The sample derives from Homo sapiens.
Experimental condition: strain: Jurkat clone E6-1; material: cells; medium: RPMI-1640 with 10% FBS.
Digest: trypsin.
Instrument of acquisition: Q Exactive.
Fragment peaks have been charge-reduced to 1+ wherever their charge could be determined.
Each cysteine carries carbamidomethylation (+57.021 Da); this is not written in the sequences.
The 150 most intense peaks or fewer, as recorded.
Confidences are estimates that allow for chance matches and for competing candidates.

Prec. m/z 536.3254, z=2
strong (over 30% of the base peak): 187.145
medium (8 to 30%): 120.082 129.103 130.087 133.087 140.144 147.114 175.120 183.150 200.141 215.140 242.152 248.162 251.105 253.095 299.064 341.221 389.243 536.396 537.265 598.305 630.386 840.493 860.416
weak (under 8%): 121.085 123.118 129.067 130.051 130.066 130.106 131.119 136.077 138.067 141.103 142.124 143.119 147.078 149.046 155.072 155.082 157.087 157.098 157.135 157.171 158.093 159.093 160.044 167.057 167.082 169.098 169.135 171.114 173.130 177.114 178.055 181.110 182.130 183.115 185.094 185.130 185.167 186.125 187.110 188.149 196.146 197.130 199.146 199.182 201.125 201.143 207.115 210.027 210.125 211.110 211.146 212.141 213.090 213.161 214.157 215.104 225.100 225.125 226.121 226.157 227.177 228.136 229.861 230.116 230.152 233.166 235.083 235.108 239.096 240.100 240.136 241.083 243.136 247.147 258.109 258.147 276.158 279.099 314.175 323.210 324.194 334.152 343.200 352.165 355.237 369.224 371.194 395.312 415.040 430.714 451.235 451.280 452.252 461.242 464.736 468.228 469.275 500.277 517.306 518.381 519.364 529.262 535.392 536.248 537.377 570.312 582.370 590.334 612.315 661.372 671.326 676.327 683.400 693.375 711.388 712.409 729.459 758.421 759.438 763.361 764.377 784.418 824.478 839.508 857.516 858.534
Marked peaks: y1 147.114 | y2 276.158 | y3 389.243 | y4 517.306 | y5 630.386 | y6 729.459 | y7 857.516 | b2 215.140 | b3 343.200 | y1-H2O 129.103 | y1-NH3 130.087 | y2-H2O 258.147 | y4-NH3 500.277 | y7-H2O 839.508 | y7-NH3 840.493 | b2-H2O 197.130 | a2 187.145 | IQV internal 341.221 | LQI internal 355.237 | QIE internal 371.194 | a2 iso1 188.149
Peptide candidates:
1) TIQVLQIEK (99%)
PTMs: none | Formula: C48H86N12O15 | Share of listed intensity explained: 37% | Bonds covered: 7 of 8 | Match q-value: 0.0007 | Protein: Thyroid receptor-interacting protein 11 (TRIP11, Q15643) | Protein positions: 293-301 | Species: Homo sapiens | Precursor neutral mass: 1070.636 Da | Order taken from the database: T1-I2